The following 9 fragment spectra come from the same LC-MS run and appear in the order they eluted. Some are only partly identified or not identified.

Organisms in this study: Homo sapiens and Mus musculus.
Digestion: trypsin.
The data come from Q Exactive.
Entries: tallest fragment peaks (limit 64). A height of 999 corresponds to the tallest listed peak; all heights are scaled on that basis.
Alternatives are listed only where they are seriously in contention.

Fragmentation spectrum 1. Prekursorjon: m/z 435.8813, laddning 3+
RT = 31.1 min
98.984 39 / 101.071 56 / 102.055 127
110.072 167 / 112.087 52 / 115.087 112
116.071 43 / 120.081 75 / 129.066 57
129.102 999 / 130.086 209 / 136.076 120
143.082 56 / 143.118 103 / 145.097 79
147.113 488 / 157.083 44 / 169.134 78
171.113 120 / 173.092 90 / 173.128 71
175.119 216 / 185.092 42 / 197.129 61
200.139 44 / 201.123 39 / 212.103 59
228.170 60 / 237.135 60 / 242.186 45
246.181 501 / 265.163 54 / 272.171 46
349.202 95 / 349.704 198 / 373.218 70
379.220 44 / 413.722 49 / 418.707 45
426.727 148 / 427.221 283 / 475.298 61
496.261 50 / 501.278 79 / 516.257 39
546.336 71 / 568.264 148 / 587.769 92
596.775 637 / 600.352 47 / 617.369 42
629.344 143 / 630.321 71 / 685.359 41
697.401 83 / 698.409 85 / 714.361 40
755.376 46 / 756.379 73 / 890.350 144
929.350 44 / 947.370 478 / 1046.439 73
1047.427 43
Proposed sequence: LGSSERDAEDVK (confidence 90%)
PTMs: none | Chemical formula: C52H88N16O23 | Share of listed intensity explained: 45% | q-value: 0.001 | Taxon: Homo sapiens | Observed mass: 1304.622 Da | Order not fixed by the main ion series: S3-R6, D7-D10
Assigned peaks:
98.984 39 ? / 101.071 56 ? / 102.055 127 immonium E
110.072 167 ? / 112.087 52 immonium R-NH3 / 115.087 112 ?
116.071 43 ? / 120.081 75 ? / 129.066 57 ?
129.102 999 y1-H2O / 130.086 209 y1-NH3 / 136.076 120 ?
143.082 56 ? / 143.118 103 a2 / 145.097 79 ?
147.113 488 y1 / 157.083 44 ? / 169.134 78 ?
171.113 120 b2 / 173.092 90 ? / 173.128 71 ?
175.119 216 ? / 185.092 42 ? / 197.129 61 ?
200.139 44 ? / 201.123 39 ? / 212.103 59 ?
228.170 60 y2-H2O / 237.135 60 ? / 242.186 45 ?
246.181 501 y2 / 265.163 54 ? / 272.171 46 ?
349.202 95 ? / 349.704 198 ? / 373.218 70 ?
379.220 44 ? / 413.722 49 ? / 418.707 45 ?
426.727 148 ? / 427.221 283 ? / 475.298 61 ?
496.261 50 ? / 501.278 79 ? / 516.257 39 ?
546.336 71 ? / 568.264 148 y10++ / 587.769 92 y11-H2O++
596.775 637 y11++ / 600.352 47 ? / 617.369 42 ?
629.344 143 ? / 630.321 71 b6 / 685.359 41 ?
697.401 83 ? / 698.409 85 ? / 714.361 40 ?
755.376 46 ? / 756.379 73 ? / 890.350 144 ?
929.350 44 ? / 947.370 478 ? / 1046.439 73 ?
1047.427 43 ?

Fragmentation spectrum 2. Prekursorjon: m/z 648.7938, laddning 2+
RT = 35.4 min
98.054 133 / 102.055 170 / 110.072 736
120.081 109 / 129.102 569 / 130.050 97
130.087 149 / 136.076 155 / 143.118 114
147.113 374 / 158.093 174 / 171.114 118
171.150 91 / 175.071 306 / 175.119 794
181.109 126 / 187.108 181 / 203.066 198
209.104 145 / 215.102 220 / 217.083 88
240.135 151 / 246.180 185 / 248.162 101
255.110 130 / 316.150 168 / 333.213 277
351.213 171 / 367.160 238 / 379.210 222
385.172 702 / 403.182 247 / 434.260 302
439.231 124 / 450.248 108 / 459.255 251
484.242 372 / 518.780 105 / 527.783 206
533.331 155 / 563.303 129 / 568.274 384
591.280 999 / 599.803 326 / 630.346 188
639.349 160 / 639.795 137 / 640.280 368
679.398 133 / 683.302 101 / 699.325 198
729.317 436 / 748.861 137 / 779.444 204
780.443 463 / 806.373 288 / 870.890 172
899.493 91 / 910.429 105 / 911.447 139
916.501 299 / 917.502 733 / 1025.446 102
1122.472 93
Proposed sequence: DRDVQDETYR (confidence 99%)
PTMs: none | Chemical formula: C52H81N17O22 | Share of listed intensity explained: 27% | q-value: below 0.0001 | Taxon: Homo sapiens | Observed mass: 1295.573 Da | Order not fixed by the main ion series: V4-Q5, T8-Y9
Assigned peaks:
98.054 133 ? / 102.055 170 immonium E / 110.072 736 ?
120.081 109 ? / 129.102 569 ? / 130.050 97 ?
130.087 149 ? / 136.076 155 immonium Y / 143.118 114 ?
147.113 374 ? / 158.093 174 y1-NH3 / 171.114 118 ?
171.150 91 ? / 175.071 306 ? / 175.119 794 y1
181.109 126 ? / 187.108 181 ? / 203.066 198 ?
209.104 145 ? / 215.102 220 ? / 217.083 88 ?
240.135 151 ? / 246.180 185 ? / 248.162 101 ?
255.110 130 b2-NH3 / 316.150 168 ? / 333.213 277 ?
351.213 171 ? / 367.160 238 ? / 379.210 222 ?
385.172 702 ? / 403.182 247 ? / 434.260 302 ?
439.231 124 y3 / 450.248 108 ? / 459.255 251 ?
484.242 372 ? / 518.780 105 ? / 527.783 206 ?
533.331 155 ? / 563.303 129 ? / 568.274 384 y4
591.280 999 y9++ / 599.803 326 ? / 630.346 188 ?
639.349 160 ? / 639.795 137 precursor-H2O++ / 640.280 368 precursor-NH3++
679.398 133 ? / 683.302 101 y5 / 699.325 198 ?
729.317 436 b6 / 748.861 137 ? / 779.444 204 ?
780.443 463 ? / 806.373 288 ? / 870.890 172 ?
899.493 91 ? / 910.429 105 y7 / 911.447 139 ?
916.501 299 ? / 917.502 733 ? / 1025.446 102 y8
1122.472 93 b9

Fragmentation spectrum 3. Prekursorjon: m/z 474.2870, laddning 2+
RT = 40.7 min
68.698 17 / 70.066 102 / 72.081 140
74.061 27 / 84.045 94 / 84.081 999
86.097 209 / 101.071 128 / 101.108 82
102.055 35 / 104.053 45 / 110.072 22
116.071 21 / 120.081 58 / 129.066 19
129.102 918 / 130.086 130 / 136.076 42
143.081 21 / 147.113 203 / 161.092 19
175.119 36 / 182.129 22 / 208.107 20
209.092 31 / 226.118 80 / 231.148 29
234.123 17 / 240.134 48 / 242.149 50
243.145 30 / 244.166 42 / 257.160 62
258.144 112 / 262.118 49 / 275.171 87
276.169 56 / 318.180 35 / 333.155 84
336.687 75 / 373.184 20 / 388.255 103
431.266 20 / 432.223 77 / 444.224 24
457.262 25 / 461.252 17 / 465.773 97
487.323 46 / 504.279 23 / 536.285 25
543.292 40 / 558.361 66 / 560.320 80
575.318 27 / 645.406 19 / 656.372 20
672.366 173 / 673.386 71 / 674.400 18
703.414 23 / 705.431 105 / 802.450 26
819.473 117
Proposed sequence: KNFAVLQK (confidence 99%)
PTMs: none | Chemical formula: C44H74N12O11 | Share of listed intensity explained: 78% | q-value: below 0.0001 | Observed mass: 946.559 Da | Order not fixed by the main ion series: none
Assigned peaks:
68.698 17 ? / 70.066 102 ? / 72.081 140 immonium V
74.061 27 ? / 84.045 94 immonium Q-NH3 / 84.081 999 immonium K-NH3
86.097 209 immonium L/I / 101.071 128 immonium Q / 101.108 82 a1
102.055 35 ? / 104.053 45 ? / 110.072 22 ?
116.071 21 ? / 120.081 58 immonium F / 129.066 19 ?
129.102 918 y1-H2O / 130.086 130 y1-NH3 / 136.076 42 ?
143.081 21 ? / 147.113 203 y1 / 161.092 19 ?
175.119 36 ? / 182.129 22 ? / 208.107 20 ?
209.092 31 ? / 226.118 80 b2-NH3 / 231.148 29 ?
234.123 17 ? / 240.134 48 ? / 242.149 50 ?
243.145 30 b2 / 244.166 42 y4++ / 257.160 62 y2-H2O
258.144 112 y2-NH3 / 262.118 49 ? / 275.171 87 y2
276.169 56 ? / 318.180 35 FAV internal / 333.155 84 NFA internal
336.687 75 ? / 373.184 20 b3-NH3 / 388.255 103 y3
431.266 20 FAVL internal / 432.223 77 NFAV internal / 444.224 24 b4-NH3
457.262 25 ? / 461.252 17 b4 / 465.773 97 precursor-NH3++
487.323 46 y4 / 504.279 23 ? / 536.285 25 ?
543.292 40 b5-NH3 / 558.361 66 y5 / 560.320 80 b5
575.318 27 ? / 645.406 19 ? / 656.372 20 b6-NH3
672.366 173 ? / 673.386 71 ? / 674.400 18 ?
703.414 23 ? / 705.431 105 y6 / 802.450 26 y7-NH3
819.473 117 y7

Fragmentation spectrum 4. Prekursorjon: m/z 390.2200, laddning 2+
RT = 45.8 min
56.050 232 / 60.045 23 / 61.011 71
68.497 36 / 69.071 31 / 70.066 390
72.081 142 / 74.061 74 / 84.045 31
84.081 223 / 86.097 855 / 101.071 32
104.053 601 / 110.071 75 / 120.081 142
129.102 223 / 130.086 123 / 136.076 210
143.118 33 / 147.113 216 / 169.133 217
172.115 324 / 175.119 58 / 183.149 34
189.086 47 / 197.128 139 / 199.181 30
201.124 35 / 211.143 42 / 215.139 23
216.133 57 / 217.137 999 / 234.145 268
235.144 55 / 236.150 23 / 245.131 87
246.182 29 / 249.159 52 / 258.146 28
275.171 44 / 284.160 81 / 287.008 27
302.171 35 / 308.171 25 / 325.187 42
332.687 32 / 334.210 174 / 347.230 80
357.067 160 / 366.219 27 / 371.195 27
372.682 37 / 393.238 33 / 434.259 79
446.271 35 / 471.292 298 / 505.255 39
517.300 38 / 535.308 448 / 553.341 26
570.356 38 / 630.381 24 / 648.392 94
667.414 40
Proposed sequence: MITSLSK (confidence 98%)
PTMs: none | Chemical formula: C33H62N8O11S | Share of listed intensity explained: 59% | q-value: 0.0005 | Observed mass: 778.425 Da | Order not fixed by the main ion series: none
Assigned peaks:
56.050 232 ? / 60.045 23 immonium S / 61.011 71 ?
68.497 36 ? / 69.071 31 ? / 70.066 390 ?
72.081 142 ? / 74.061 74 immonium T / 84.045 31 ?
84.081 223 immonium K-NH3 / 86.097 855 immonium L/I / 101.071 32 ?
104.053 601 immonium M / 110.071 75 ? / 120.081 142 ?
129.102 223 y1-H2O / 130.086 123 y1-NH3 / 136.076 210 ?
143.118 33 ? / 147.113 216 y1 / 169.133 217 ?
172.115 324 ? / 175.119 58 ? / 183.149 34 ?
189.086 47 TS internal / 197.128 139 IT-H2O internal / 199.181 30 ?
201.124 35 SL internal / 211.143 42 ? / 215.139 23 IT internal
216.133 57 y2-H2O / 217.137 999 a2 / 234.145 268 y2
235.144 55 ? / 236.150 23 ? / 245.131 87 b2
246.182 29 ? / 249.159 52 ? / 258.146 28 ?
275.171 44 ? / 284.160 81 ITS-H2O internal / 287.008 27 ?
302.171 35 ITS internal / 308.171 25 ? / 325.187 42 ?
332.687 32 ? / 334.210 174 ? / 347.230 80 y3
357.067 160 ? / 366.219 27 ? / 371.195 27 ?
372.682 37 ? / 393.238 33 ? / 434.259 79 y4
446.271 35 ? / 471.292 298 ? / 505.255 39 ?
517.300 38 y5-H2O / 535.308 448 y5 / 553.341 26 ?
570.356 38 ? / 630.381 24 y6-H2O / 648.392 94 y6
667.414 40 ?

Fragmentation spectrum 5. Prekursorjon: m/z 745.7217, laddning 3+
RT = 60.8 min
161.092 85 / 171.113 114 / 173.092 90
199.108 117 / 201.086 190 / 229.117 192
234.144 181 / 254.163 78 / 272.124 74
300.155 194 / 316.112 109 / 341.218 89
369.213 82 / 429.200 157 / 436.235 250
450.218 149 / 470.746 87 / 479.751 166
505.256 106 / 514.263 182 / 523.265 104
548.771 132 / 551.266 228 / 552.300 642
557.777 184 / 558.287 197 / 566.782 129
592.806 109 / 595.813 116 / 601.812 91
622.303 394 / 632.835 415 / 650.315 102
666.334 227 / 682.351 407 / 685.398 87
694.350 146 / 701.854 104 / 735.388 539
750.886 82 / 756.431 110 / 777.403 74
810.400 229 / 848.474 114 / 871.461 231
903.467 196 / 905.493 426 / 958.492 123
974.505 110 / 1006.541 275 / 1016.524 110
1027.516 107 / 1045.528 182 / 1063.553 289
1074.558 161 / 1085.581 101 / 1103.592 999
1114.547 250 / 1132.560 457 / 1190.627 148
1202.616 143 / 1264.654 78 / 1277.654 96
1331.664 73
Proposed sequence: RKVTAEADSSSPTGILATSESK (confidence 99%)
PTMs: none | Chemical formula: C92H159N27O37 | Share of listed intensity explained: 66% | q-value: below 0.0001 | Taxon: Homo sapiens | Observed mass: 2234.143 Da | Order not fixed by the main ion series: R1-E6, S19-E20, S21-K22
Assigned peaks:
161.092 85 ? / 171.113 114 GI internal / 173.092 90 y3-H2O++
199.108 117 PT internal / 201.086 190 AE internal / 229.117 192 ?
234.144 181 y2 / 254.163 78 ? / 272.124 74 AEA internal
300.155 194 ? / 316.112 109 EAD internal / 341.218 89 ?
369.213 82 PTGI internal / 429.200 157 ? / 436.235 250 b8++
450.218 149 y4 / 470.746 87 b9-H2O++ / 479.751 166 b9++
505.256 106 ? / 514.263 182 b10-H2O++ / 523.265 104 b10++
548.771 132 ? / 551.266 228 y5 / 552.300 642 y11++
557.777 184 b11-H2O++ / 558.287 197 ? / 566.782 129 b11++
592.806 109 ? / 595.813 116 y12++ / 601.812 91 ?
622.303 394 y6 / 632.835 415 ? / 650.315 102 ?
666.334 227 ? / 682.351 407 ? / 685.398 87 b6
694.350 146 b14++ / 701.854 104 ? / 735.388 539 y7
750.886 82 b15++ / 756.431 110 b7 / 777.403 74 ?
810.400 229 ? / 848.474 114 y8 / 871.461 231 b8
903.467 196 ? / 905.493 426 y9 / 958.492 123 b9
974.505 110 ? / 1006.541 275 y10 / 1016.524 110 ?
1027.516 107 b10-H2O / 1045.528 182 b10 / 1063.553 289 ?
1074.558 161 ? / 1085.581 101 y11-H2O / 1103.592 999 y11
1114.547 250 b11-H2O / 1132.560 457 b11 / 1190.627 148 y12
1202.616 143 ? / 1264.654 78 ? / 1277.654 96 y13
1331.664 73 ?
Likely co-fragmented peptide: LDAEPRPPPTQEAA (2+), giving y2 161.092, b2 229.117, b3 300.155, b4 429.200, b6 682.351, y8 810.400, y10 1063.553, b10 1074.558, b11 1202.616, b12 1331.664

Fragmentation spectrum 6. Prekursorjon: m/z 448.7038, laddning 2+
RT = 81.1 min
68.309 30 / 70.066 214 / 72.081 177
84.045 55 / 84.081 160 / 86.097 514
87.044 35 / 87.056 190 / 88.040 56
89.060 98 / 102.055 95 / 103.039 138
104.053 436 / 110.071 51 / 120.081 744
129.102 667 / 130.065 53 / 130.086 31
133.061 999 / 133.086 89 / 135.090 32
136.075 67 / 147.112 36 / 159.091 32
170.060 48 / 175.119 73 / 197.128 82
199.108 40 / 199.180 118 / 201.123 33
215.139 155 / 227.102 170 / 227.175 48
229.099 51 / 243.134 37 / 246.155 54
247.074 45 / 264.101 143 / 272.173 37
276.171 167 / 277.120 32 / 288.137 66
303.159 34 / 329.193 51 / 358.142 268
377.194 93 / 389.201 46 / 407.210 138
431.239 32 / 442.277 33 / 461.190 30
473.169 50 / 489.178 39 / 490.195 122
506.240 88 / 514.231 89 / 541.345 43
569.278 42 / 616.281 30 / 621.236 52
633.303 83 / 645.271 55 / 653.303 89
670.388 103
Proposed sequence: DMKDTMR (confidence 80%)
Observed mass: 895.393 Da
Assigned peaks:
68.309 30 ? / 70.066 214 ? / 72.081 177 ?
84.045 55 ? / 84.081 160 immonium K-NH3 / 86.097 514 ?
87.044 35 ? / 87.056 190 ? / 88.040 56 a1
89.060 98 ? / 102.055 95 ? / 103.039 138 ?
104.053 436 immonium M / 110.071 51 ? / 120.081 744 ?
129.102 667 ? / 130.065 53 ? / 130.086 31 ?
133.061 999 ? / 133.086 89 ? / 135.090 32 ?
136.075 67 ? / 147.112 36 ? / 159.091 32 ?
170.060 48 ? / 175.119 73 y1 / 197.128 82 ?
199.108 40 ? / 199.180 118 ? / 201.123 33 ?
215.139 155 ? / 227.102 170 ? / 227.175 48 ?
229.099 51 ? / 243.134 37 ? / 246.155 54 ?
247.074 45 b2 / 264.101 143 ? / 272.173 37 ?
276.171 167 ? / 277.120 32 ? / 288.137 66 ?
303.159 34 ? / 329.193 51 ? / 358.142 268 b3-NH3
377.194 93 ? / 389.201 46 y3-H2O / 407.210 138 y3
431.239 32 ? / 442.277 33 ? / 461.190 30 ?
473.169 50 b4-NH3 / 489.178 39 ? / 490.195 122 b4
506.240 88 ? / 514.231 89 ? / 541.345 43 ?
569.278 42 ? / 616.281 30 ? / 621.236 52 ?
633.303 83 y5-NH3 / 645.271 55 ? / 653.303 89 ?
670.388 103 ?

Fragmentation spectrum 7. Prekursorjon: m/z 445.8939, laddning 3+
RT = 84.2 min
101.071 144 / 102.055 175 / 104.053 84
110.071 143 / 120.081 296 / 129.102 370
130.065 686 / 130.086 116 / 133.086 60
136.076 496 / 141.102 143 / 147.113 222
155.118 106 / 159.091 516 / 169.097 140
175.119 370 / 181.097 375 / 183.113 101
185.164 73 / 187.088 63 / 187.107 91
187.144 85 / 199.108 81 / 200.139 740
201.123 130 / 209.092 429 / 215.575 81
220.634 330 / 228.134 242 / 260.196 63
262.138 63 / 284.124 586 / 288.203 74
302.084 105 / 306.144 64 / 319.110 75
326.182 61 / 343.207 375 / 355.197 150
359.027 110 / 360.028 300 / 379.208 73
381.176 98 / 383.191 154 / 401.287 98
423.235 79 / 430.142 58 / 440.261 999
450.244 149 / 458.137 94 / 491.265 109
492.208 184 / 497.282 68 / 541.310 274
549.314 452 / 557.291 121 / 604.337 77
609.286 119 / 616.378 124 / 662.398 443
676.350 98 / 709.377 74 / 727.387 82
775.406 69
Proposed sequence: EPPADVWTPPAR (confidence 90%)
PTMs: none | Chemical formula: C61H90N16O18 | Share of listed intensity explained: 39% | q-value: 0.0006 | Taxon: Homo sapiens | Observed mass: 1334.660 Da | Order not fixed by the main ion series: E1-V6, P10-A11
Assigned peaks:
101.071 144 ? / 102.055 175 a1 / 104.053 84 ?
110.071 143 ? / 120.081 296 ? / 129.102 370 ?
130.065 686 ? / 130.086 116 ? / 133.086 60 ?
136.076 496 ? / 141.102 143 ? / 147.113 222 ?
155.118 106 ? / 159.091 516 immonium W / 169.097 140 ?
175.119 370 y1 / 181.097 375 ? / 183.113 101 ?
185.164 73 ? / 187.088 63 ? / 187.107 91 ?
187.144 85 ? / 199.108 81 a2 / 200.139 740 ?
201.123 130 ? / 209.092 429 b2-H2O / 215.575 81 ?
220.634 330 y4++ / 228.134 242 ? / 260.196 63 ?
262.138 63 ? / 284.124 586 PAD internal / 288.203 74 ?
302.084 105 ? / 306.144 64 b3-H2O / 319.110 75 ?
326.182 61 y3-NH3 / 343.207 375 y3 / 355.197 150 ?
359.027 110 ? / 360.028 300 ? / 379.208 73 ?
381.176 98 PPAD internal / 383.191 154 PADV internal / 401.287 98 ?
423.235 79 y4-NH3 / 430.142 58 ? / 440.261 999 y4
450.244 149 ? / 458.137 94 ? / 491.265 109 ?
492.208 184 b5-H2O / 497.282 68 ? / 541.310 274 y5
549.314 452 ? / 557.291 121 ? / 604.337 77 ?
609.286 119 b6 / 616.378 124 ? / 662.398 443 ?
676.350 98 ? / 709.377 74 y6-H2O / 727.387 82 y6
775.406 69 ?

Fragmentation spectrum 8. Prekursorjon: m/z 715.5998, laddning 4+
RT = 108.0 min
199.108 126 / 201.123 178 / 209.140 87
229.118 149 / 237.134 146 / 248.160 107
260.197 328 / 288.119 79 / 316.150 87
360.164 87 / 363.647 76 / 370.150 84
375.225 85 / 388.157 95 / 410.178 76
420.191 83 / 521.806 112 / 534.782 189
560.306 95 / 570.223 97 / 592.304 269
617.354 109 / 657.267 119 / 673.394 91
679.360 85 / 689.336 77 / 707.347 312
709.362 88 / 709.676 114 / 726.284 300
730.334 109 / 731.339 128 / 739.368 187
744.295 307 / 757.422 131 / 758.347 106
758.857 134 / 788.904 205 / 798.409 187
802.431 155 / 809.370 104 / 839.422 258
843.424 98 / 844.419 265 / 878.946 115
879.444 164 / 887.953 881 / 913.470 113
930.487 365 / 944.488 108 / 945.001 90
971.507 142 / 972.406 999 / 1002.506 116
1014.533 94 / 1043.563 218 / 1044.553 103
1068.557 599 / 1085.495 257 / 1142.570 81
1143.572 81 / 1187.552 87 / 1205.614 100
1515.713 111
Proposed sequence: HVMSDSSLDLPTVSGQHPPAADIEDLK (confidence 99%)
PTMs: none | Chemical formula: C122H195N33O44S | Share of listed intensity explained: 60% | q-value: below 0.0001 | Taxon: Homo sapiens | Observed mass: 2858.370 Da | Order not fixed by the main ion series: H1-V2, M3-S6, L8-D9, S14-Q16, P19-D22, I23-E24, L26-K27
Assigned peaks:
199.108 126 PT internal / 201.123 178 SL internal / 209.140 87 a2
229.118 149 LD internal / 237.134 146 b2 / 248.160 107 ?
260.197 328 y2 / 288.119 79 ? / 316.150 87 SLD internal
360.164 87 ? / 363.647 76 b7-H2O++ / 370.150 84 ?
375.225 85 y3 / 388.157 95 ? / 410.178 76 SGQH internal
420.191 83 b8-H2O++ / 521.806 112 ? / 534.782 189 y10++
560.306 95 ? / 570.223 97 ? / 592.304 269 y17+++
617.354 109 y5 / 657.267 119 b6 / 673.394 91 ?
679.360 85 ? / 689.336 77 ? / 707.347 312 ?
709.362 88 ? / 709.676 114 ? / 726.284 300 b7-H2O
730.334 109 ? / 731.339 128 ? / 739.368 187 y14++
744.295 307 b7 / 757.422 131 ? / 758.347 106 ?
758.857 134 ? / 788.904 205 y15++ / 798.409 187 ?
802.431 155 ? / 809.370 104 ? / 839.422 258 y16++
843.424 98 ? / 844.419 265 ? / 878.946 115 y17-H2O++
879.444 164 y17-NH3++ / 887.953 881 y17++ / 913.470 113 ?
930.487 365 ? / 944.488 108 y18++ / 945.001 90 ?
971.507 142 y9 / 972.406 999 b9 / 1002.506 116 ?
1014.533 94 ? / 1043.563 218 ? / 1044.553 103 ?
1068.557 599 y10 / 1085.495 257 b10 / 1142.570 81 ?
1143.572 81 ? / 1187.552 87 ? / 1205.614 100 y11
1515.713 111 ?
Likely co-fragmented peptide: GGSWIQEINVAEK (2+), giving y5 560.306, b7 758.347, y7 802.431, y8 930.487

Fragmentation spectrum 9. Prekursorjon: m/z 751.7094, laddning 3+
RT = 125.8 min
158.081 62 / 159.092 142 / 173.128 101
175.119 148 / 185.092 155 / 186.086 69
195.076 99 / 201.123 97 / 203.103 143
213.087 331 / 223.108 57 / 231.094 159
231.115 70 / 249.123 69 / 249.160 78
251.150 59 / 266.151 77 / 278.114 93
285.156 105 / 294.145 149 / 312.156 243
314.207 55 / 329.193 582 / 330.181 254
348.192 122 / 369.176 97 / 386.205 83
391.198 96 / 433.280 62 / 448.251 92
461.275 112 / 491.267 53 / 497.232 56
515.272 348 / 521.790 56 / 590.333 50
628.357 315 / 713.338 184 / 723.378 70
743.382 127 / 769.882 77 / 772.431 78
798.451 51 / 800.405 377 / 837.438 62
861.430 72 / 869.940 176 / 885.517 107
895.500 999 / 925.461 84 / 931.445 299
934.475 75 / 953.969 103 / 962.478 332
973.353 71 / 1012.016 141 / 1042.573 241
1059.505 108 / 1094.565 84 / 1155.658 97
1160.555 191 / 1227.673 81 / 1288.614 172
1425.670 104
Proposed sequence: ETVGQSLLHQTQMGDIWPGR (confidence 99%)
PTMs: none | Chemical formula: C97H153N29O31S | Share of listed intensity explained: 56% | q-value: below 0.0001 | Taxon: Homo sapiens | Observed mass: 2252.106 Da | Order not fixed by the main ion series: E1-T2, G4-L7, P18-G19
Assigned peaks:
158.081 62 ? / 159.092 142 immonium W / 173.128 101 TV-CO internal
175.119 148 y1 / 185.092 155 ? / 186.086 69 GQ internal
195.076 99 ? / 201.123 97 TV internal / 203.103 143 a2
213.087 331 b2-H2O / 223.108 57 ? / 231.094 159 ?
231.115 70 ? / 249.123 69 ? / 249.160 78 ?
251.150 59 LH internal / 266.151 77 ? / 278.114 93 ?
285.156 105 VGQ internal / 294.145 149 ? / 312.156 243 b3-H2O
314.207 55 SLL internal / 329.193 582 y3 / 330.181 254 ?
348.192 122 ? / 369.176 97 b4-H2O / 386.205 83 TVGQ internal
391.198 96 ? / 433.280 62 ? / 448.251 92 ?
461.275 112 ? / 491.267 53 ? / 497.232 56 b5-H2O
515.272 348 y4 / 521.790 56 ? / 590.333 50 ?
628.357 315 y5 / 713.338 184 y12++ / 723.378 70 ?
743.382 127 y6 / 769.882 77 y13++ / 772.431 78 ?
798.451 51 ? / 800.405 377 y7 / 837.438 62 ?
861.430 72 y15-NH3++ / 869.940 176 ? / 885.517 107 ?
895.500 999 ? / 925.461 84 y16-NH3++ / 931.445 299 y8
934.475 75 ? / 953.969 103 b17-H2O++ / 962.478 332 y17++
973.353 71 ? / 1012.016 141 y18++ / 1042.573 241 ?
1059.505 108 y9 / 1094.565 84 ? / 1155.658 97 ?
1160.555 191 y10 / 1227.673 81 ? / 1288.614 172 y11
1425.670 104 y12